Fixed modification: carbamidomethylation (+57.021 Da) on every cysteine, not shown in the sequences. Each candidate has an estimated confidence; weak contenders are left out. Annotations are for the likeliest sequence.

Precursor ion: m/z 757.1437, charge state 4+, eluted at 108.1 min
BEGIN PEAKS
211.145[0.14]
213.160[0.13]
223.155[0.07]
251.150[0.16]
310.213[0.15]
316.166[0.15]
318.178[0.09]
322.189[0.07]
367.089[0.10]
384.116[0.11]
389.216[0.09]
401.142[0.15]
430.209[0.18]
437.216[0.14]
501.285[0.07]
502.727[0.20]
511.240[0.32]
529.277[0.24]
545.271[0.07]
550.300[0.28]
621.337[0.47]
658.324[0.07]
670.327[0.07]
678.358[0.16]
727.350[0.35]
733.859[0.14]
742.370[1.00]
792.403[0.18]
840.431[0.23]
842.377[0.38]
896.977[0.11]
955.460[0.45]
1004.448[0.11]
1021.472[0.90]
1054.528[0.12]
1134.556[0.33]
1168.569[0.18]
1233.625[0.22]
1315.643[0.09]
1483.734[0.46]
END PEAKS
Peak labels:
| m/z | ion |
|---|---|
| 318.178 | y3 +GNK |
| 389.216 | y4 +A |
| 670.327 | y7 +GSH |
| 727.350 | y8 +G |
| 842.377 | y9 +N[+0.9840] |
| 955.460 | y10 +I |
| 1054.528 | y11 +V |
| 1168.569 | y12 +N |
| 1315.643 | y13 +F |
| 658.324 | y13(2+) |
| 1483.734 | y15 +PA |
| 742.370 | y15(2+) |
| 840.431 | y17(2+) +PV |
| 896.977 | y18(2+) +L |
| 251.150 | b2 +HL |
| 322.189 | b3 +A |
| 437.216 | b4 +D |
| 550.300 | b5 +L |
| 621.337 | b6 +A |
| 678.358 | b7 +G |
| 792.403 | b8 +N |
| 1021.472 | b10 +ND |
| 511.240 | b10(2+) |
| 1134.556 | b11 +I |
| 1233.625 | b12 +V |
| 733.859 | y15-NH3(2+) |
| 1004.448 | b10-NH3 |
| 502.727 | b10-NH3(2+) |
| 223.155 | a2 |
| 211.145 | internal LP |
| 213.160 | internal IV |
| 310.213 | internal VLP |
| 316.166 | internal PAF |
| 401.142 | internal GNND |
| 430.209 | internal PAFN |
| 529.277 | internal PAFNV |
ID: HLADLAGNNDIVLPVPAFNVIN[+0.9840]GGSHAGNK
Reliability: 0.99
Alternatives: none close
Cleavages seen: 21 of 29
Residues the ladder does not order: H1-L2, N9-D10, P14-V15, P16-A17, G24-H26, G28-K30

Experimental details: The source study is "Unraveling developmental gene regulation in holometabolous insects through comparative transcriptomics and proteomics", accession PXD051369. In terms of species, the sample is from Bombyx mori. Sample details: material: whole animal; time: egg, freshly laid (white); stage: egg. Digestion: trypsin. Which instrument and fragmentation? Orbitrap Exploris 480 and HCD.